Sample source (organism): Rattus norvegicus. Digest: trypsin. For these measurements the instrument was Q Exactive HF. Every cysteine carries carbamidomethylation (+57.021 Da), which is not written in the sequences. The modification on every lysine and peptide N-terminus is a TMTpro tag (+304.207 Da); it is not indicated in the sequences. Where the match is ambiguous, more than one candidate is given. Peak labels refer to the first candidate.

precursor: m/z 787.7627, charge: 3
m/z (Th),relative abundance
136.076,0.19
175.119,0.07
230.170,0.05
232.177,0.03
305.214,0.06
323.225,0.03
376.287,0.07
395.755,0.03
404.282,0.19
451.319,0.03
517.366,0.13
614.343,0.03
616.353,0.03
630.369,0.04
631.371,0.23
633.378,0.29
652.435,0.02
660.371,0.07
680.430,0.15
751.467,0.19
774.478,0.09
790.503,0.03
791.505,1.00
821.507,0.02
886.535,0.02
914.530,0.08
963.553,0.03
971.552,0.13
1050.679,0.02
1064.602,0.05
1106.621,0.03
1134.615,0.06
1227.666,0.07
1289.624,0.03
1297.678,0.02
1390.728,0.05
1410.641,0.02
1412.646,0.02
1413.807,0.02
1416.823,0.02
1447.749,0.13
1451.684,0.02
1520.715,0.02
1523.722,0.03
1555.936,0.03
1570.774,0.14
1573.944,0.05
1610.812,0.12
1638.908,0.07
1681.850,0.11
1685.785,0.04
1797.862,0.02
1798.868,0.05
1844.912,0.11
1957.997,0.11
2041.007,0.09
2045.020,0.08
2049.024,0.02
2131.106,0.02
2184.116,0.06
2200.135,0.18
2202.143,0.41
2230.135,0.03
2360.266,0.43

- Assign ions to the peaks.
  y1: 175.119
y4: 791.505
y6: 963.553
y7: 1064.602
y8: 1227.666
y9: 1390.728
y10: 1447.749
y11: 1610.812
y12: 1681.850
y13: 1844.912
y14: 1957.997
b1: 404.282
b2: 517.366
b3: 680.430
b4: 751.467
b5: 914.530
b6: 971.552
b7: 1134.615
b8: 1297.678
b11: 1570.774
y4-NH3: 774.478
a1: 376.287
a3: 652.435
a5: 886.535
a7: 1106.621
imm. Y: 136.076
tag ion: 305.214

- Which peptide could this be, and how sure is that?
  * VLYAYGYYTGDPSKR (prob. 0.99)

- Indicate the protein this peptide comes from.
  Microsomal glutathione S-transferase 3 (Mgst3, D4ADS4), residues 167 to 181 (shared; other genes: 1).

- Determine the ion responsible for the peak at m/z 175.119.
  Peak at m/z 175.119, assigned y1: the last residue (R), charge 1+.

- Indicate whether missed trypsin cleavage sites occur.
  1: after K14.

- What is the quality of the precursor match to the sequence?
  The mass error is 0.0 ppm, as the calculated m/z is 787.7627.